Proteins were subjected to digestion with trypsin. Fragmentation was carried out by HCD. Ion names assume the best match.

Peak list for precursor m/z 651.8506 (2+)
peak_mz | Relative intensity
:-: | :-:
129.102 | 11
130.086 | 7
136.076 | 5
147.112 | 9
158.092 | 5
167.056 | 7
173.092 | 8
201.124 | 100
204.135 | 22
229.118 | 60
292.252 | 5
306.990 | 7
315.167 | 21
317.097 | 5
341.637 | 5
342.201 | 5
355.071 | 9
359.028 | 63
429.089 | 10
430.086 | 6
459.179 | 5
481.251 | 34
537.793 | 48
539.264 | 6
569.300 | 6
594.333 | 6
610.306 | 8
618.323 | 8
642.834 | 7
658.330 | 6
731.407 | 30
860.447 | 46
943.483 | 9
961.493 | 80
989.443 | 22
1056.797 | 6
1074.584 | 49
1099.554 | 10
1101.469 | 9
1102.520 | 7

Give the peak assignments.
147.112 y1 +K
204.135 y2 +G
618.323 y5 +REE
731.407 y6 +L
860.447 y7 +E
961.493 y8 +T
481.251 y8²⁺
1074.584 y9 +L
537.793 y9²⁺
594.333 y10²⁺ +I
229.118 b2 +DI
342.201 b3 +L
1099.554 b9
129.102 y1-H2O
130.086 y1-NH3
315.167 y3-H2O
943.483 y8-H2O
201.124 a2
642.834 p-H2O²⁺

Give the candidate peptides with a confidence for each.
DILTELREEGK
Match confidence: 99%
Lower-ranked matches: none found

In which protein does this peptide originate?
E3 ubiquitin-protein ligase TRIM69 (TRIM69, Q86WT6), residues 220 to 230.

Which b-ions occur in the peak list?
b2, b3 and b9.

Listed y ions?
y1, y2, y5, y6, y7, y8, y9 and y10.

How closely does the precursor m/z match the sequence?
The calculated value is m/z 651.8486, and the resulting error is +3.0 ppm.